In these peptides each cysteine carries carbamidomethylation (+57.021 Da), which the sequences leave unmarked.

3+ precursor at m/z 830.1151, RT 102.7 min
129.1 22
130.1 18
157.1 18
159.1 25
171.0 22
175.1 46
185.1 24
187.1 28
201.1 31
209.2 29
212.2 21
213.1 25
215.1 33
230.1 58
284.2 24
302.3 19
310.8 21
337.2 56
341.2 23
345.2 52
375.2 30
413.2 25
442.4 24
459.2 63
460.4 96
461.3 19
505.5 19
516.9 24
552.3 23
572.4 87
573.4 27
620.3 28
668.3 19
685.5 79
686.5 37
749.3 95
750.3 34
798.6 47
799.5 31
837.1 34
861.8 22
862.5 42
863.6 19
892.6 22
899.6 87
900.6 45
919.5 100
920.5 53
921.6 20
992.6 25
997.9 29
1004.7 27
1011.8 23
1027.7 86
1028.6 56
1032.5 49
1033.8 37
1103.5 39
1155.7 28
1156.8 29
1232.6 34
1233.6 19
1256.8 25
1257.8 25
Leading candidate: HAGAPWELGLAETQQTLLLNGLR (confidence 99%)
Modified residues: none | Matched intensity: 71% | Bond coverage: 18 of 22 | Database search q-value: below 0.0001 | Measured neutral mass: 2487.323 Da | Residues the ladder does not order: H1-A2, G3-A4, P5-W6, G21-L22
Marked peaks: 157.1: y1-H2O | 159.1: immonium W | 175.1: y1 | 209.2: b2 | 310.8: b6^2 | 337.2: b4 | 345.2: y3 | 375.2: b7^2 | 442.4: y4-NH3 | 459.2: y4 | 460.4: b9^2 | 516.9: b10^2 | 552.3: b11^2 | 572.4: y5 | 573.4: y5 13C | 620.3: b6 | 685.5: y6 | 686.5: y6 13C | 749.3: b7 | 750.3: b7 13C | 798.6: y7 | 799.5: y7 13C | 837.1: b16-H2O^2 | 862.5: b8 | 863.6: b8 13C | 899.6: y8 | 900.6: y8 13C | 919.5: b9 | 920.5: b9 13C | 1027.7: y9 | 1028.6: y9 13C | 1032.5: b10 | 1103.5: b11 | 1155.7: y10 | 1232.6: b12 | 1233.6: b12 13C | 1256.8: y11

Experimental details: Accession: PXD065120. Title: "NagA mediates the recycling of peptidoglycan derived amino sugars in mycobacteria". Species: Mycolicibacterium smegmatis. Experimental condition: material: whole cells; medium: Middlebrook 7H9; time: mid-exponential phase (OD600 0.8); genotype: wild type. Digestion enzyme: trypsin. Instrument = Orbitrap Fusion. Fragment m/z values are accurate only to about 0.5.